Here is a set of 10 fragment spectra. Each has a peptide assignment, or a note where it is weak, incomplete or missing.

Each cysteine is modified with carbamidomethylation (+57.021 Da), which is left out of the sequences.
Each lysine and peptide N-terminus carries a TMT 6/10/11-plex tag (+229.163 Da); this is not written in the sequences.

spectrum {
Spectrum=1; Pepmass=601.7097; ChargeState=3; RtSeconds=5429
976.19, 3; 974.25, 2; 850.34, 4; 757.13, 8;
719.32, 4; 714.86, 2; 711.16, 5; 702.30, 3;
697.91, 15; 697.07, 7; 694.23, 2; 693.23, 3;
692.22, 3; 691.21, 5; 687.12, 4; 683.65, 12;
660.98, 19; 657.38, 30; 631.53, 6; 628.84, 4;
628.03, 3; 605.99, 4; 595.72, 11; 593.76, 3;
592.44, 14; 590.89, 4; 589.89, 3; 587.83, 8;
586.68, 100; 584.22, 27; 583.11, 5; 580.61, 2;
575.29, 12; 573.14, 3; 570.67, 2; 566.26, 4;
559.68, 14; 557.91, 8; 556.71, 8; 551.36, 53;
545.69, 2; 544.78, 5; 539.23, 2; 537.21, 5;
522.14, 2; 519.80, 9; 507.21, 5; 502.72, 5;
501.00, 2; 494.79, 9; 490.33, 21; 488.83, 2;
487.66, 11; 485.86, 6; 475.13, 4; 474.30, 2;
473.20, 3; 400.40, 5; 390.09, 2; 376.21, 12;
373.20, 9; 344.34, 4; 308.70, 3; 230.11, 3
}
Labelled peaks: 376.21 -> y1 +K, 490.33 -> y2 +N, 592.44 -> b3 +FSQ, 494.79 -> b7(2+), 551.36 -> b8(2+) +L, 657.38 -> b10(2+) +VL, 575.29 -> b3-NH3, 595.72 -> prec-H2O(3+)
Ranked matches:
- FSQVPSILVLNK (prob. 90%)
Elemental formula: C79[13C]8H145N17[15N]2O21 | Error: +0.1 ppm | Matched intensity: 29% | Residues the ladder does not order: F1-Q3, V4-I7, V9-L10

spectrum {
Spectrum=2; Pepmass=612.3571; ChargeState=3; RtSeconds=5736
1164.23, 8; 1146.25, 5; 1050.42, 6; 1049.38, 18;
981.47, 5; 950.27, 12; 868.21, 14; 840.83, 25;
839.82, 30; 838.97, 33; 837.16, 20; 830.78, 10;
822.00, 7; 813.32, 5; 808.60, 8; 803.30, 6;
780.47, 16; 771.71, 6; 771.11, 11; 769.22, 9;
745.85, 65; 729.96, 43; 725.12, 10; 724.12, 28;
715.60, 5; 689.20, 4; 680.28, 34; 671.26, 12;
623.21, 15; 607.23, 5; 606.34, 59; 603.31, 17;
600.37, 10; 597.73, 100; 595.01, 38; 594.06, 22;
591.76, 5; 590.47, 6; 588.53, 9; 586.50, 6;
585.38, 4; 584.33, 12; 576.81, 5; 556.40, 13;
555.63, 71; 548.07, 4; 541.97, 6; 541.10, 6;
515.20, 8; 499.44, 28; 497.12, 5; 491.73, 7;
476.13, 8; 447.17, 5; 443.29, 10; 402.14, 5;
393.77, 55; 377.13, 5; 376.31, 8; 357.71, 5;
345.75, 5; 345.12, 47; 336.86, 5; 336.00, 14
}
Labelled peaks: 476.13 -> y4, 623.21 -> y5 +F, 724.12 -> y6 +T, 837.16 -> y7 +L, 950.27 -> y8 +L, 1049.38 -> y9 +V, 745.85 -> y13(2+), 345.12 -> b1 +D, 402.14 -> b2 +G, 515.20 -> b3 +L, 671.26 -> b4 +R, 336.00 -> b4(2+), 393.77 -> b5(2+) +D, 443.29 -> b6(2+) +V, 499.44 -> b7(2+) +L, 680.28 -> b10(2+) +LTF, 729.96 -> b11(2+) +V, 780.47 -> b12(2+) +T, 830.78 -> b13(2+) +T, 497.12 -> b3-H2O, 769.22 -> b5-NH3, 868.21 -> b6-NH3, 597.73 -> b9-H2O(2+), 606.34 -> prec-H2O(3+), 725.12 -> y6 isotope, 1050.42 -> y9 isotope
Ranked matches:
- DGLRDVLLTFVTTR (prob. 99%)
Elemental formula: C79[13C]4H140N21[15N]O24 | Error: -1.1 ppm | Matched intensity: 60% | Source protein: Protein FAM234B (Fam234b, Q8BYI8) | Residues the ladder does not order: none

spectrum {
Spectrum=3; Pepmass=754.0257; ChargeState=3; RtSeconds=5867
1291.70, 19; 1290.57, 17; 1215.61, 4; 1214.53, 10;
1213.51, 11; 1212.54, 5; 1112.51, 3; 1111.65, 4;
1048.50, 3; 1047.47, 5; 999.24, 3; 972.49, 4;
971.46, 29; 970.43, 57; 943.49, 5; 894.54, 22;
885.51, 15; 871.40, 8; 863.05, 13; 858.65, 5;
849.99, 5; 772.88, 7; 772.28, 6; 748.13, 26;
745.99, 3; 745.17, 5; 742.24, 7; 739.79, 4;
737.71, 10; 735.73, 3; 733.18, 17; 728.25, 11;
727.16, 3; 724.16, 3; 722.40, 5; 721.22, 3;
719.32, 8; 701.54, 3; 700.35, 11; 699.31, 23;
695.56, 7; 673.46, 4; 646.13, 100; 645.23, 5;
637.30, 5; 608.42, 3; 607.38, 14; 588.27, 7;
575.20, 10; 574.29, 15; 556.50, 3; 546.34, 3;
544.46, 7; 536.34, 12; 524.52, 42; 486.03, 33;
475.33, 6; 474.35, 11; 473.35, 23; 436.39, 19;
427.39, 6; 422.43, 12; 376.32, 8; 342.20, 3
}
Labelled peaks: 376.32 -> y1 +K, 536.34 -> y2 +C, 699.31 -> y3 +Y, 1290.57 -> y8, 646.13 -> y8(2+), 695.56 -> y9(2+) +V, 588.27 -> b3 +EDN, 871.40 -> b5 +PW, 436.39 -> b5(2+), 970.43 -> b6 +V, 486.03 -> b6(2+), 863.05 -> b12(2+), 1047.47 -> y6-NH3, 748.13 -> prec-H2O(3+), 700.35 -> y3 isotope, 971.46 -> b6 isotope, 1048.50 -> y6-NH3 isotope
Ranked matches:
- EDNPWVPEDSYYCK (prob. 99%)
Elemental formula: C96[13C]8H148N20[15N]2O32S | Error: -0.3 ppm | Matched intensity: 49% | Source protein: Mediator of RNA polymerase II transcription subunit 23 (Med23, Q80YQ2) | Residues the ladder does not order: E1-N3, P4-W5, P7-Y11

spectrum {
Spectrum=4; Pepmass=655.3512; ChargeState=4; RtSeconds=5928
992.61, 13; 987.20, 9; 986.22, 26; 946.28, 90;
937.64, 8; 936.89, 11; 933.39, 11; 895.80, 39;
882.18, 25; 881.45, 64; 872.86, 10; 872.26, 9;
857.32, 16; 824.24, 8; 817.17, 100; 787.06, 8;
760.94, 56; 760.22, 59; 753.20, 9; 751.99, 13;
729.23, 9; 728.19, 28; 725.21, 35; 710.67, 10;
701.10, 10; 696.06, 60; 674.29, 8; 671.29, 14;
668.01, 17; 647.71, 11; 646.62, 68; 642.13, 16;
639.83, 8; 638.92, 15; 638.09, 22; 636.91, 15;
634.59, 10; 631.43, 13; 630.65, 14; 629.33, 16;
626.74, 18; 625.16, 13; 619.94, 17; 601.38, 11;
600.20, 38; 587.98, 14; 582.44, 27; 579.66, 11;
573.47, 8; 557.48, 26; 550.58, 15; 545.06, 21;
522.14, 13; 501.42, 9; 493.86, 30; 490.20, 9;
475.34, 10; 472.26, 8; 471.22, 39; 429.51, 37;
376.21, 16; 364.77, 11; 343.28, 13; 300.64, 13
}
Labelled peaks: 522.14 -> y4, 557.48 -> y9(2+), 696.06 -> y11(2+) +NY, 760.22 -> y12(2+) +E, 817.17 -> y13(2+) +L, 881.45 -> y14(2+) +E, 946.28 -> y15(2+) +E, 471.22 -> b2 +LQ, 600.20 -> b3 +E, 728.19 -> b4 +Q, 857.32 -> b5 +E, 992.61 -> b14(2+), 937.64 -> y15-NH3(2+), 472.26 -> b2 isotope, 601.38 -> b3 isotope, 729.23 -> b4 isotope
Ranked matches:
- LQEQEELENYIEHVLLHRP (prob. 99%)
Elemental formula: C114[13C]4H185N30[15N]O36 | Error: +2.1 ppm | Matched intensity: 41% | Source protein: Neurosecretory protein VGF (Vgf, Q0VGU4) | Residues the ladder does not order: L1-Q2, N9-Y10, I11-V14, L16-P19

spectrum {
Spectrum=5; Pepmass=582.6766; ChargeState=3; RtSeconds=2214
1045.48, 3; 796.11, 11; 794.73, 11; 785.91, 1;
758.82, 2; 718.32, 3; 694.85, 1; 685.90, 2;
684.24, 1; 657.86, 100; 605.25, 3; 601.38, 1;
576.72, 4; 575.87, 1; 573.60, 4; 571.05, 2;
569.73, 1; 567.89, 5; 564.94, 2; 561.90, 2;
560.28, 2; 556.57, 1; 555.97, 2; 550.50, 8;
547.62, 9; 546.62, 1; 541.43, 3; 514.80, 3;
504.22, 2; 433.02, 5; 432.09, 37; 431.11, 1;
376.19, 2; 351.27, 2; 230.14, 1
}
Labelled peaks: 605.25 -> y3 +TQK, 718.32 -> y4 +I, 1045.48 -> y7 +PTE, 657.86 -> y9(2+) +IR, 432.09 -> b2 +SD, 571.05 -> b8(2+), 576.72 -> prec-H2O(3+), 433.02 -> b2 isotope
Ranked matches:
- SDIRPTEITQK (prob. 99%)
Elemental formula: C70[13C]8H134N18[15N]2O24 | Error: -0.5 ppm | Matched intensity: 66% | Source protein: Adenomatous polyposis coli protein 2 (Apc2, Q9Z1K7) | Residues the ladder does not order: S1-D2, I3-R4, P5-E7, T9-K11

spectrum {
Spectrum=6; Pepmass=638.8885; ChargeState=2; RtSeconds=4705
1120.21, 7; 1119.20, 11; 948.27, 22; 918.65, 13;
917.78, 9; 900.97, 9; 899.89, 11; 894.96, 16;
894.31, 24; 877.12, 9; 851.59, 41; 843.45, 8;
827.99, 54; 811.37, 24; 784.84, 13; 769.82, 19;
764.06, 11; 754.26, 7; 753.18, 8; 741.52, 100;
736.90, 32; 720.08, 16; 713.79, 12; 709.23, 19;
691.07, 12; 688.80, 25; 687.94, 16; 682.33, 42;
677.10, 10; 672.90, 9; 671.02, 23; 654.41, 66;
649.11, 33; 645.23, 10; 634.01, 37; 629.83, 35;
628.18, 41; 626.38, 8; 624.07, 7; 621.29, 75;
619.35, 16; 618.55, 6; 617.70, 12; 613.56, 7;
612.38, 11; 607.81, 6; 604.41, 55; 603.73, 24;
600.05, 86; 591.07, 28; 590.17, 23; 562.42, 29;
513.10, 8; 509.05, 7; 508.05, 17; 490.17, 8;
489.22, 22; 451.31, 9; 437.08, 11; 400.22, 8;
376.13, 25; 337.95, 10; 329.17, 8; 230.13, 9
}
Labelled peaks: 376.13 -> y1 +K, 489.22 -> y2 +I, 649.11 -> y3 +C, 948.27 -> y6 +ALD, 329.17 -> b1 +V, 400.22 -> b2 +A, 513.10 -> b3 +L, 628.18 -> b4 +D, 629.83 -> prec-H2O(2+), 490.17 -> y2 isotope
Ranked matches:
- VALDCIK (prob. 90%)
Elemental formula: C51[13C]8H103N11[15N]2O15S | Error: -0.2 ppm | Matched intensity: 15% | Source protein: Golgi-specific brefeldin A-resistance guanine nucleotide exchange factor 1 (Gbf1, Q6DFZ1) | Residues the ladder does not order: none

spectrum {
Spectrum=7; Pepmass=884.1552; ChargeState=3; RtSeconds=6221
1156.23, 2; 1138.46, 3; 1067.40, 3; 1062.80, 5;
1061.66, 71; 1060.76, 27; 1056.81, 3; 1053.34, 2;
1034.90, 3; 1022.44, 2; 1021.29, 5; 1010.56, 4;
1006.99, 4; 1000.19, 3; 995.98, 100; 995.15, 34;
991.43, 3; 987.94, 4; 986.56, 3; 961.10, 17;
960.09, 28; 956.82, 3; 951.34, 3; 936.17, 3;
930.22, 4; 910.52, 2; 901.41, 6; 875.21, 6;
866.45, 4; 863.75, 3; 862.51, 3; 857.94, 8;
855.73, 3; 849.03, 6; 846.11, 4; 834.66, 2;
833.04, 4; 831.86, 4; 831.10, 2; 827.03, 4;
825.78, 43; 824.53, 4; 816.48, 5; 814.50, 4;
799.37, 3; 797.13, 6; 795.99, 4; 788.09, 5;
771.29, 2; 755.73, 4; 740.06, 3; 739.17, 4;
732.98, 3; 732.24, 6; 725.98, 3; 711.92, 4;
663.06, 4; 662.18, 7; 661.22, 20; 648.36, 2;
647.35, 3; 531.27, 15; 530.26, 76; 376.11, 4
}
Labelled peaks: 376.11 -> y1 +K, 530.26 -> y3 +PG, 661.22 -> y4 +M, 732.24 -> y5 +A, 960.09 -> b15(2+), 995.98 -> b16(2+) +A, 1060.76 -> b17(2+) +M, 531.27 -> y3 isotope, 662.18 -> y4 isotope
Ranked matches:
- LQTFLETQSQALTEVAMPGK (prob. 90%)
Elemental formula: C112[13C]8H198N26[15N]2O36S | Error: -0.6 ppm | Matched intensity: 45% | Source protein: Dystonin (Dst, Q91ZU6) | Residues the ladder does not order: L1-V15, P18-G19

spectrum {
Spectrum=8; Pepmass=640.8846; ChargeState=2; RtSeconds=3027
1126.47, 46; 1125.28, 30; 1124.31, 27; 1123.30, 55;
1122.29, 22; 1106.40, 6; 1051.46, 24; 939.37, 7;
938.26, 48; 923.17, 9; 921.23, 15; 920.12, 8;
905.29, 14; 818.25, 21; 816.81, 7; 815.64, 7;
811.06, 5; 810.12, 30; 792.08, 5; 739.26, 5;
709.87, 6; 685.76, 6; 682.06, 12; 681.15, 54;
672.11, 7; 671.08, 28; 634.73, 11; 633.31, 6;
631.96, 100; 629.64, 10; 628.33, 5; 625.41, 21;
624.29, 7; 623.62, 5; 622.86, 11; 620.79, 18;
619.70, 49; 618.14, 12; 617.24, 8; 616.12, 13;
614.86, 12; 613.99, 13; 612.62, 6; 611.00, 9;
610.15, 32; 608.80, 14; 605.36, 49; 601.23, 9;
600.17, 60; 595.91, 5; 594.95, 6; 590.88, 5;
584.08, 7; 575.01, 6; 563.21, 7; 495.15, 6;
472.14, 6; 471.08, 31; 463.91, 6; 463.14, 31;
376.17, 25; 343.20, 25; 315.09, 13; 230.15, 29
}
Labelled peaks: 376.17 -> y1 +K, 463.14 -> y2 +S, 610.15 -> y3 +F, 681.15 -> y4 +A, 810.12 -> y5 +E, 938.26 -> y6 +Q, 343.20 -> b1 +L, 471.08 -> b2 +Q, 600.17 -> b3 +E, 671.08 -> b4 +A, 818.25 -> b5 +F, 905.29 -> b6 +S, 921.23 -> y6-NH3, 315.09 -> a1, 631.96 -> prec-H2O(2+), 472.14 -> b2 isotope, 601.23 -> b3 isotope, 611.00 -> y3 isotope, 672.11 -> b4 isotope, 682.06 -> y4 isotope, 811.06 -> y5 isotope, 939.37 -> y6 isotope
Ranked matches:
- LQEAFSK (prob. 99%)
Elemental formula: C53[13C]8H99N11[15N]2O16 | Error: +0.4 ppm | Matched intensity: 49% | Residues the ladder does not order: none

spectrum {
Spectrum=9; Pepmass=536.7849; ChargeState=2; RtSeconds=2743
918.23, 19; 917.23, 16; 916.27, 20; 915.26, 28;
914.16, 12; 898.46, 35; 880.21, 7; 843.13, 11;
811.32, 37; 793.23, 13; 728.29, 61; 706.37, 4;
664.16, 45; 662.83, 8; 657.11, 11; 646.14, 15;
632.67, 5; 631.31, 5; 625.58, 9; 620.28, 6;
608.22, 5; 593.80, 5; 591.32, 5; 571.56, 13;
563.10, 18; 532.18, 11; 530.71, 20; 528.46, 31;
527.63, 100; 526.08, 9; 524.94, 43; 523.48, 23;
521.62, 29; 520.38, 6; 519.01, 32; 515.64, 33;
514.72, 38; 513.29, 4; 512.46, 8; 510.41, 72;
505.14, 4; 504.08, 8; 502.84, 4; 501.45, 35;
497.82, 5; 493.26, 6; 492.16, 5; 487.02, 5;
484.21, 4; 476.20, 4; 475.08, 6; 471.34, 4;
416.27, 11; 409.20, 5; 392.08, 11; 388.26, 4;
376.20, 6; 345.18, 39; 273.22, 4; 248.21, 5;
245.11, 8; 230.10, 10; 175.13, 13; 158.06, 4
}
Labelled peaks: 175.13 -> y1 +R, 409.20 -> y3 +FS, 510.41 -> y4 +T, 657.11 -> y5 +F, 728.29 -> y6 +A, 345.18 -> b1 +D, 416.27 -> b2 +A, 563.10 -> b3 +F, 664.16 -> b4 +T, 811.32 -> b5 +F, 898.46 -> b6 +S, 158.06 -> y1-NH3, 245.11 -> y2-NH3, 392.08 -> y3-NH3, 492.16 -> y4-H2O, 493.26 -> y4-NH3, 793.23 -> b5-H2O, 388.26 -> a2, 527.63 -> prec-H2O(2+)
Ranked matches:
- DAFTFSR (prob. 99%)
Elemental formula: C46[13C]4H74N11[15N]O14 | Error: +0.0 ppm | Matched intensity: 46% | Source protein: Ubiquitin carboxyl-terminal hydrolase 32 (Usp32, F8VPZ3) | Residues the ladder does not order: none

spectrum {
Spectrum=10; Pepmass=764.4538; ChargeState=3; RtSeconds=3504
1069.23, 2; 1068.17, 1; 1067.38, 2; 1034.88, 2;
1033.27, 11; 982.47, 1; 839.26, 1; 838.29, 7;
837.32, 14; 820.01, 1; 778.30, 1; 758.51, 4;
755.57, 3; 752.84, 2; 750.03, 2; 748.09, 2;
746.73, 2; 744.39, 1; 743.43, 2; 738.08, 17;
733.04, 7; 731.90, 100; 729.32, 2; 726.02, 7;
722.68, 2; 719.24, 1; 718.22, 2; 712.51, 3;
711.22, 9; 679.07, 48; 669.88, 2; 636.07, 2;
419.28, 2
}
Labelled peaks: 718.22 -> y5, 679.07 -> y9(2+), 837.32 -> b6-H3PO4, 731.90 -> prec-H3PO4(3+), 758.51 -> prec-H2O(3+), 719.24 -> y5 isotope, 838.29 -> b6-H3PO4 isotope
Ranked matches:
- VAVVRT[Phospho]PPKSPSASK (prob. 60%)
- VAVVRTPPKS[Phospho]PSASK (prob. 25%)
- something else (prob. 15%)
Localization is not certain.
Source protein: Microtubule-associated protein tau (Mapt, P10637)

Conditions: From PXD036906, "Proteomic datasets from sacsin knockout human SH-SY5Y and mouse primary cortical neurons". Material from Mus musculus was analysed. Digestion enzyme: trypsin. Note that fragmentation was by CID. Expect fragment mass errors of up to 0.5 m/z.